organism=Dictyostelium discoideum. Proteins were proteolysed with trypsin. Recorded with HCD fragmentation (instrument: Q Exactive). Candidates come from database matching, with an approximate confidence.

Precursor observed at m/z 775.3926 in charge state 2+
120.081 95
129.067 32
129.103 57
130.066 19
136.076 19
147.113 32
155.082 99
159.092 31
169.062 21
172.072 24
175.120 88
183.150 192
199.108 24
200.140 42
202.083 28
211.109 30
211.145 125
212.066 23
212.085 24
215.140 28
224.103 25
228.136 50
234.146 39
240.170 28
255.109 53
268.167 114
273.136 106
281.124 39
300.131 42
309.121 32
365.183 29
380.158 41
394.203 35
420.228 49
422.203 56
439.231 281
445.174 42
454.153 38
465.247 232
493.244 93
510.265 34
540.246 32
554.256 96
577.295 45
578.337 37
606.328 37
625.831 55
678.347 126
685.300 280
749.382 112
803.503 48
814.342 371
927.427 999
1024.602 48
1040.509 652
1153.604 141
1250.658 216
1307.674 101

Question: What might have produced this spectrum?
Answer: {"AGNGPIILEMDTYR": "99%"}

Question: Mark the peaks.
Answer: 129.067: b2, 136.076: imm Y, 155.082: GP internal, 172.072: GN internal, 175.120: y1, 183.150: PI-CO internal, 211.145: PI internal, 268.167: GPI internal, 300.131: b4, 380.158: b5-NH3, 422.203: y3-NH3, 439.231: y3, 493.244: b6-NH3, 510.265: b6, 554.256: y4, 577.295: y9²⁺, 606.328: b7-NH3, 625.831: y10²⁺, 685.300: y5, 814.342: y6, 927.427: y7, 1040.509: y8, 1153.604: y9, 1250.658: y10, 1307.674: y11

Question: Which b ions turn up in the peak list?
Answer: b2, b4 and b6.

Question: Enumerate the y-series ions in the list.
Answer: y1, y3, y4, y5, y6, y7, y8, y9, y10 and y11.